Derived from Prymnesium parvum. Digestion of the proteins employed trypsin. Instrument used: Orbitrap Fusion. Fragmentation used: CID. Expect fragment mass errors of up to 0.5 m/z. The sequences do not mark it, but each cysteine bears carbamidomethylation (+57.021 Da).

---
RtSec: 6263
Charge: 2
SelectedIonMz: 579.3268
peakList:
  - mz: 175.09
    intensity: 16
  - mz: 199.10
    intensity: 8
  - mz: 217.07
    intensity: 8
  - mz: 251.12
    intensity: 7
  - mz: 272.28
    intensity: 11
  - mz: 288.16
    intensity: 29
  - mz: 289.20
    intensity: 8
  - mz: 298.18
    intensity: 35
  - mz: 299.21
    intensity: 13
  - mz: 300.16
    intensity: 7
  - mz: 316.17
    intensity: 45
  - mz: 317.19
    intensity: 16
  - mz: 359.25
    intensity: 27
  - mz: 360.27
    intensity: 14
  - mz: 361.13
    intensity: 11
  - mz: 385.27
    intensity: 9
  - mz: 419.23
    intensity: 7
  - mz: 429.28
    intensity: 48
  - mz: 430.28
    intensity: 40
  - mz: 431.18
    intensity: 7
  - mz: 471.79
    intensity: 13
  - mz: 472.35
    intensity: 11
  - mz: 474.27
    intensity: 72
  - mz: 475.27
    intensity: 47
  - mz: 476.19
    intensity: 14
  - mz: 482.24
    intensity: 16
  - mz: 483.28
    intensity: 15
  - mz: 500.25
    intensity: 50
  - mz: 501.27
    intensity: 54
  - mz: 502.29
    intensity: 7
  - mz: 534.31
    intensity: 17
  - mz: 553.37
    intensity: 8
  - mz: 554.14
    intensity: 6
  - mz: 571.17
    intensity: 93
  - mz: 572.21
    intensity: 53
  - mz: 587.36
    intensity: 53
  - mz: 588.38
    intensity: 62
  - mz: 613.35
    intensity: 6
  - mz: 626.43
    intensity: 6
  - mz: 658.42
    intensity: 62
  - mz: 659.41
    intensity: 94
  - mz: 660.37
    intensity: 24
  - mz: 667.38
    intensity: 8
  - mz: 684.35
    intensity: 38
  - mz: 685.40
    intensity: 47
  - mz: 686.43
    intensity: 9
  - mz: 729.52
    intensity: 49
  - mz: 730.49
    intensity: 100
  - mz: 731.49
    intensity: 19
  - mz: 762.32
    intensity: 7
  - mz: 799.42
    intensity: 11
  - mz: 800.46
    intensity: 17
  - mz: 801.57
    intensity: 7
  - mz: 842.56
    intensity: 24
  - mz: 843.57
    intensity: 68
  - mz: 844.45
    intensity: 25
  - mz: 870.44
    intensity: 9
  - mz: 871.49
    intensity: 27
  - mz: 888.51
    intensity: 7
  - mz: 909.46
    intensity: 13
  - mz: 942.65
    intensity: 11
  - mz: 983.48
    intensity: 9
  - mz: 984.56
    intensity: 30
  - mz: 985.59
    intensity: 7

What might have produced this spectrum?
DTVLAAIDALR 99%

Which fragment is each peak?
175.09 y(1)
199.10 b(2)-H2O
217.07 b(2)
288.16 y(2) or a(3)
298.18 b(3)-H2O
316.17 b(3)
359.25 y(3)
429.28 b(4)
471.79 y(9) 2+
474.27 y(4)
482.24 b(5)-H2O
500.25 b(5)
553.37 b(6)-H2O
587.36 y(5)
658.42 y(6)
684.35 b(7)
729.52 y(7)
799.42 b(8)
842.56 y(8)
870.44 b(9)
983.48 b(10)

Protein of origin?
3,4-dihydroxy-2-butanone 4-phosphate synthase (AB1Y20_000164, A0AB34K7F1), residues 12 to 22.

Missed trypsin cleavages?
Count: 0.

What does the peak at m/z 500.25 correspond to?
Identity of m/z 500.25: b(5) - the first 5 residues (DTVLA), charge 1+.

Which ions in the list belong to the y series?
y1, y3, y4, y5, y6, y7, y8 and y9.